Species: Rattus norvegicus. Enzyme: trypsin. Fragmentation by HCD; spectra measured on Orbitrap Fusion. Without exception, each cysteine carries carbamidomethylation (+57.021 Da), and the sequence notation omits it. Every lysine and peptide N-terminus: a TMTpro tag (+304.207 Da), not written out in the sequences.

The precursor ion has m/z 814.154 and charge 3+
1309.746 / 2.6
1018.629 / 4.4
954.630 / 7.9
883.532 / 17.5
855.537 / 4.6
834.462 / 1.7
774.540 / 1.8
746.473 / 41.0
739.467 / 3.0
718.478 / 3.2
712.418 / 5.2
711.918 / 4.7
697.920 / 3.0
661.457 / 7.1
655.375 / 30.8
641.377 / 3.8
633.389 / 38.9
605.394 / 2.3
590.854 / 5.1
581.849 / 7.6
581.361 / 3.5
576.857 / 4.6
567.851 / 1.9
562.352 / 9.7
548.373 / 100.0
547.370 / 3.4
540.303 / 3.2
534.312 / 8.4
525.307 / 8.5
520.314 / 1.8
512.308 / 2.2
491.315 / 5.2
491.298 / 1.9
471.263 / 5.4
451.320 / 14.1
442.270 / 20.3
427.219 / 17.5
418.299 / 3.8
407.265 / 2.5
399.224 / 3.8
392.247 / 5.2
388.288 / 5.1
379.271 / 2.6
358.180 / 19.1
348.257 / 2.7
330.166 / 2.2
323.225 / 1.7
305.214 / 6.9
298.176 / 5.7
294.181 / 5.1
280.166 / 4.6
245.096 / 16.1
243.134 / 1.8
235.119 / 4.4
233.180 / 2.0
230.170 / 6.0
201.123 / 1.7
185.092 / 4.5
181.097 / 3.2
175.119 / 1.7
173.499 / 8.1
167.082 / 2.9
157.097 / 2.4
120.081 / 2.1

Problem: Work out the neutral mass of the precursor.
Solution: 2439.440 Da, the result of (m/z minus 1.00728) times 3.

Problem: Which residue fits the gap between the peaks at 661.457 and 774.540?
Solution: Gap: 113.083 | Match: leucine or isoleucine (L/I) | Residue mass: 113.084

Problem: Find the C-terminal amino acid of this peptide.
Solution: K, that is, lysine.

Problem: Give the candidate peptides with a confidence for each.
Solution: SVAAIHPSLEIPM(ox)LIPK (0.99)

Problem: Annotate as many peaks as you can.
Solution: [(451.32, "y1 +K"), (548.37, "y2 +P"), (661.46, "y3 +I"), (774.54, "y4 +L"), (1018.63, "y6 +PM(ox)"), (392.25, "b1 +S"), (491.32, "b2 +V"), (562.35, "b3 +A"), (633.39, "b4 +A"), (746.47, "b5 +I"), (883.53, "b6 +H"), (442.27, "b6^2"), (534.31, "b8^2 +PS"), (590.85, "b9^2 +L"), (1309.75, "b10 +E"), (655.38, "b10^2"), (711.92, "b11^2 +I"), (954.63, "y6-64"), (525.31, "b8-18^2"), (581.85, "b9-18^2"), (605.39, "a4"), (718.48, "a5"), (855.54, "a6"), (157.10, "PS-28 internal"), (167.08, "PS-18 internal"), (185.09, "PS internal"), (201.12, "SL internal"), (235.12, "HP internal"), (243.13, "LE internal"), (245.10, "PM(ox) internal"), (280.17, "PSL-18 internal"), (298.18, "PSL internal"), (330.17, "SLE internal"), (358.18, "IPM(ox) internal"), (427.22, "PSLE internal"), (471.26, "IPM(ox)L internal"), (540.30, "PSLEI internal"), (305.21, "intact tag"), (712.42, "b11^2 13C")]

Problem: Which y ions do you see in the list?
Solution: y1, y2, y3, y4 and y6.

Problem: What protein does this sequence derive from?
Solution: Phosphoribosyl pyrophosphate synthase-associated protein 2 (Prpsap2, O08618), residues 233 to 249.